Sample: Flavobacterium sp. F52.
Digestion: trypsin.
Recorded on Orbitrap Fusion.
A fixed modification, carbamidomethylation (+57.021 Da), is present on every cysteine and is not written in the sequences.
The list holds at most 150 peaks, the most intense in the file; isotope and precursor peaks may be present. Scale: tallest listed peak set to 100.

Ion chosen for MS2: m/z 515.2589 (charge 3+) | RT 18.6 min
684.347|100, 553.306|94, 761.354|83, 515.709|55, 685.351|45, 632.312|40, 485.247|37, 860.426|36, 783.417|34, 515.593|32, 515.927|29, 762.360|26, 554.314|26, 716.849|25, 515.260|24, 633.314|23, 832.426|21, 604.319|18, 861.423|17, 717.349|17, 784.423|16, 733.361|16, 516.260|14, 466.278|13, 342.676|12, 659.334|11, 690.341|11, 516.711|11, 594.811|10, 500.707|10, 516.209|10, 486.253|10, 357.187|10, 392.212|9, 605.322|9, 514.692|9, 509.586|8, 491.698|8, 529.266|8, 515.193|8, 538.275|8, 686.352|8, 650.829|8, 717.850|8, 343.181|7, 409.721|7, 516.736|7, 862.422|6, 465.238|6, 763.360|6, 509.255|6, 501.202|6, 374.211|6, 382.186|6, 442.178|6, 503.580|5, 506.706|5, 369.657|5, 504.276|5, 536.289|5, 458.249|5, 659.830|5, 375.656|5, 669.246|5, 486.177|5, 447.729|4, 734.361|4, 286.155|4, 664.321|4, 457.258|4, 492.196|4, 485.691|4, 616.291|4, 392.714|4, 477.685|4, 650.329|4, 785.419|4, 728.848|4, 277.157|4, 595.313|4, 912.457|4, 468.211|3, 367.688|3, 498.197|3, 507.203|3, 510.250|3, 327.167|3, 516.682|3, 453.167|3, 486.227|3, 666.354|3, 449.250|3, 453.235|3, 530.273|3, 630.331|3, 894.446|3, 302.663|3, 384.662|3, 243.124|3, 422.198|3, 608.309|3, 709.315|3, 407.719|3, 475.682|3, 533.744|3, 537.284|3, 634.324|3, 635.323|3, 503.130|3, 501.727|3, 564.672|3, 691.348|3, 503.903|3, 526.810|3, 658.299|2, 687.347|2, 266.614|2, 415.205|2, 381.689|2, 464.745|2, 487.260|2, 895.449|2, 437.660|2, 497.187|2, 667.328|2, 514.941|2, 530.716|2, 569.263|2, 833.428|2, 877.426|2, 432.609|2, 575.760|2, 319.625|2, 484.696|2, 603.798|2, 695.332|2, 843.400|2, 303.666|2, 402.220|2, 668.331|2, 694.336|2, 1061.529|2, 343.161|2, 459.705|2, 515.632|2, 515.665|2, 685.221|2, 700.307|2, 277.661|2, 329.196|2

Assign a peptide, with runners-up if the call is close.
AREQFEVMSYKR, 0.99

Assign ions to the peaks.
- b4^2, 243.124
- y4^2, 277.157
- y4^2 M+1, 277.661
- a3, 329.196
- y5^2, 342.676
- y5^2 M+1, 343.181
- b3, 357.187
- y6^2, 392.212
- y6^2 M+1, 392.714
- b7-NH3^2, 422.198
- y7-H2O^2, 447.729
- y3-NH3, 449.250
- y3, 466.278
- b4, 485.247
- parent-H2O^3, 509.255
- parent-NH3^3, 509.586
- parent^3, 515.260
- parent^3 M+1, 515.593
- y4, 553.306
- y4 M+1, 554.314
- a5, 604.319
- a5 M+1, 605.322
- b5, 632.312
- b5 M+1, 633.314
- y5-NH3, 667.328
- y5, 684.347
- y5 M+1, 685.351
- y5 M+2, 686.352
- a6, 733.361
- a6 M+1, 734.361
- b6, 761.354
- b6 M+1, 762.360
- b6 M+2, 763.360
- y6, 783.417
- y6 M+1, 784.423
- a7, 832.426
- a7 M+1, 833.428
- b7-NH3, 843.400
- b7, 860.426
- b7 M+1, 861.423
- b7 M+2, 862.422
- y7-H2O, 894.446
- y7-H2O M+1, 895.449
- y7, 912.457

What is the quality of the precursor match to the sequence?
The expected m/z is 515.2610, making the error -4.2 ppm.

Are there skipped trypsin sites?
Missed after R2 and K11; count 2.

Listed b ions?
b3, b4, b5, b6 and b7.